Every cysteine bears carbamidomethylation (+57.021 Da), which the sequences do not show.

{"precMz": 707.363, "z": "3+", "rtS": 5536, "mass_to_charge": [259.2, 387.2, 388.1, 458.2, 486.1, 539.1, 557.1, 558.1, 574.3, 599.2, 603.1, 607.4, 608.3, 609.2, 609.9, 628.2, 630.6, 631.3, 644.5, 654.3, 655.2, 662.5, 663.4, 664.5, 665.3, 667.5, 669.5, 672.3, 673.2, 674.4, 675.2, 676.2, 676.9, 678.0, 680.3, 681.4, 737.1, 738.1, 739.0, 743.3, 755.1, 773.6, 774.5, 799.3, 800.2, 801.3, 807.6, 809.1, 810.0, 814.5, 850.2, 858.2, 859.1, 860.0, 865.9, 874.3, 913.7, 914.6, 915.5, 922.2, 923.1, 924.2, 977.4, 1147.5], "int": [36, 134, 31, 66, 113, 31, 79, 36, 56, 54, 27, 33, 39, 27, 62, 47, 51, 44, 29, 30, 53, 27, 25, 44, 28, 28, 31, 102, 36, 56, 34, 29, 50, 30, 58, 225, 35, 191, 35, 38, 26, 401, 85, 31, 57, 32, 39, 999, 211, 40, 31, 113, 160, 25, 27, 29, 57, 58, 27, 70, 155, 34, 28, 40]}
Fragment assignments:
y5	607.4
y9	1147.5
y9++	574.3
y11++ +TI	681.4
y12++ +L	738.1
y13++ +A	773.6
y14++ +A	809.1
y15++ +V	858.2
y11-H2O++	672.3
b3-H2O	387.2
b4-H2O	486.1
b6-H2O	628.2
Candidates, best first:
#1 EM(ox)QVAALTICHQDLETLK(+4) (confidence 0.99)
Modifications: oxidation on M2 and a SILAC label on K18
Explained intensity: 50%
From protein: tRNA (32-2'-O)-methyltransferase regulator THADA (THADA, Q6YHU6)
Position in protein: 8-25
Order not fixed by the main ion series: E1-Q3, T8-I9, C10-D13, L14-K18

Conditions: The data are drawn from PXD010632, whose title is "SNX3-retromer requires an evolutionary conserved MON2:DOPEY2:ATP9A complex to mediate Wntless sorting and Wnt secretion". Source species: Homo sapiens. The sample: strain: RPE-1; material: cell lysate; extract: GFP nanotrap immunoprecipitation; silac channels: GFP (light), GFP-SNX3 (medium), GFP-SNX12 (heavy). Digestion protease: trypsin. Instrument used: LTQ Orbitrap Velos. Fragmentation used: CID. Fragment masses are of low resolution, good to about 0.5 m/z.